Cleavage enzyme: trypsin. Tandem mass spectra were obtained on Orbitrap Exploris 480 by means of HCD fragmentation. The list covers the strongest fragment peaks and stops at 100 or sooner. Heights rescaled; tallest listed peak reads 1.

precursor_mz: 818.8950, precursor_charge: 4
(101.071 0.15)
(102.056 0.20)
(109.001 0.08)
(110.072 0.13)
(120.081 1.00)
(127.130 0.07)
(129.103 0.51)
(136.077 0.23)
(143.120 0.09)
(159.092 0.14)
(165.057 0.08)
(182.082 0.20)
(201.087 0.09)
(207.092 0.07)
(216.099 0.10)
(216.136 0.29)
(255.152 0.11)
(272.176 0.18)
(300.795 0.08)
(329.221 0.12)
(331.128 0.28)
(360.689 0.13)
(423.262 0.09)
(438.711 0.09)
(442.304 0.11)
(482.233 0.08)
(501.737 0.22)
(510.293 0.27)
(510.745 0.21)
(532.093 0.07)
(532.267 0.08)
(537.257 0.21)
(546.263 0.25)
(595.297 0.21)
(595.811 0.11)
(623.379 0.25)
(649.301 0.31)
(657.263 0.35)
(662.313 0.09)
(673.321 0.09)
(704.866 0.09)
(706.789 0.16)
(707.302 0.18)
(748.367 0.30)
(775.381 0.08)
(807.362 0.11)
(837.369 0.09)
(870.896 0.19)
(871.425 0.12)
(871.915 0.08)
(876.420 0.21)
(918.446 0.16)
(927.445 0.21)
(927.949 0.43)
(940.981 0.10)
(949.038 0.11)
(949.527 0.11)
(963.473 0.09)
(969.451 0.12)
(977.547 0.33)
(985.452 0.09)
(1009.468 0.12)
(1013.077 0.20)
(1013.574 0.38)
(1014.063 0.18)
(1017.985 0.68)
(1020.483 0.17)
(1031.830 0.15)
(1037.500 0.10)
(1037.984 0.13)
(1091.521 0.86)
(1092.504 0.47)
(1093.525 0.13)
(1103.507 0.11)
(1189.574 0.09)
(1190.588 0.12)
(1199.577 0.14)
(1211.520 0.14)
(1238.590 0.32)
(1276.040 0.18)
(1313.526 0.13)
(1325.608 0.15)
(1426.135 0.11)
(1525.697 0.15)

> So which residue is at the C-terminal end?
Tyrosine [Y].

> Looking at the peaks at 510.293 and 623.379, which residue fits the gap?
Taking the difference yields 113.086, in agreement with leucine or isoleucine (L/I), residue mass 113.084.

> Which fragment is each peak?
101.071 [imm Q], 102.056 [imm E], 110.072 [imm H], 120.081 [imm F], 136.077 [imm Y], 182.082 [y1], 216.099 [internal QS], 216.136 [internal SK], 329.221 [internal LSK], 423.262 [y3], 438.711 [b7^2], 442.304 [internal LSKL], 482.233 [b8^2], 501.737 [b9-H2O^2], 510.293 [y4], 510.745 [b9^2], 537.257 [b10-H2O^2], 546.263 [b10^2], 623.379 [y5], 649.301 [b5], 748.367 [b6], 876.420 [b7], 918.446 [y25^3], 963.473 [b8], 969.451 [y17^2], 1009.468 [y18-NH3^2], 1017.985 [y18^2], 1020.483 [b9], 1037.984 [b19^2], 1091.521 [b10], 1103.507 [b20^2], 1211.520 [b22^2], 1238.590 [b11], 1276.040 [b23^2], 1325.608 [b24^2]

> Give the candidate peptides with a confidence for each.
AYREEVQSGAFPGPEHGFDMSEEVLSKLY
Confidence: 0.90

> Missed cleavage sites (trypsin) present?
Total missed: 2 (after R3 and K27).

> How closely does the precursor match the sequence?
Referenced to the computed m/z of 818.8856, the error is +11.5 ppm.

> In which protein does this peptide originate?
3-methyl-2-oxobutanoate hydroxymethyltransferase (panB, A0A1M6DZG1, Desulfofundulus thermosubterraneus), residues 250 to 278.

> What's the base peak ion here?
For m/z 120.081, the assignment is imm F: the immonium ion of phenylalanine.